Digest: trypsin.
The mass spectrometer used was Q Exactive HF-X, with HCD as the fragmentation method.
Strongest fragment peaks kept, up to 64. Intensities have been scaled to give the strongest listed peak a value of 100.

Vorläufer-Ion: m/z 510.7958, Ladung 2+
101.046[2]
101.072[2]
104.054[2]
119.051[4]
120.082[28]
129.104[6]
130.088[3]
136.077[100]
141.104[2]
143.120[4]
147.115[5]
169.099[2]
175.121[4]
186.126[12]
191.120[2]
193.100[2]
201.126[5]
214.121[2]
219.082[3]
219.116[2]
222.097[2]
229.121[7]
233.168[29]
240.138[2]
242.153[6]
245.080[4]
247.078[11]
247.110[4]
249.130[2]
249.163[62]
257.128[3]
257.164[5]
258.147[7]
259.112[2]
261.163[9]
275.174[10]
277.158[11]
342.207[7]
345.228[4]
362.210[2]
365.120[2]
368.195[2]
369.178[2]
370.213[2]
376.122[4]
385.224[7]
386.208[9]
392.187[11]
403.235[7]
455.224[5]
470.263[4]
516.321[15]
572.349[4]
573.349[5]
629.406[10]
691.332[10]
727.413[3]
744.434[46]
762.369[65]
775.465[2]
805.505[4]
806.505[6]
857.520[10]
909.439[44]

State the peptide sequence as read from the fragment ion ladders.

Taking the precursor at m/z 510.7958 with its charge of 2+, we get a neutral mass of 1019.577 Da.

The y ions, taken from the C-terminus, build up from water plus a proton (19.018):
y1 147.115: +128.097 = K
y2 275.174: +128.059 = Q
y3 403.235: +128.061 = Q
y4 516.321: +113.086 = L/I
y5 629.406: +113.085 = L/I
y6 744.434: +115.028 = D
y7 857.520: +113.086 = L/I
The last y ion falls 163.06 short of MH+, which corresponds to Y

b series, N-terminal residue first, counted from a proton (1.007):
b2 277.158: +276.151 = a gap that could be L/I + Y
b3 392.187: +115.029 = D

Result: YLDILQQK, 1019.565 Da (calculated). Caveat: nothing in these steps tells L from I.

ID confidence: high
Explained peaks: immonium Q 101.072; y1-H2O 129.104; y1-NH3 130.088; immonium Y 136.077; y1 147.115; internal LD-CO 201.126; internal LD 229.121; internal LQ 242.153; a2 249.163; internal QQ 257.128; y2-H2O 257.164; y2-NH3 258.147; y2 275.174; b2 277.158; internal LDI 342.207; internal LQQ 370.213; y3-H2O 385.224; y3-NH3 386.208; b3 392.187; y3 403.235; y4 516.321; y5 629.406; y6-NH3 727.413; y6 744.434; y7 857.520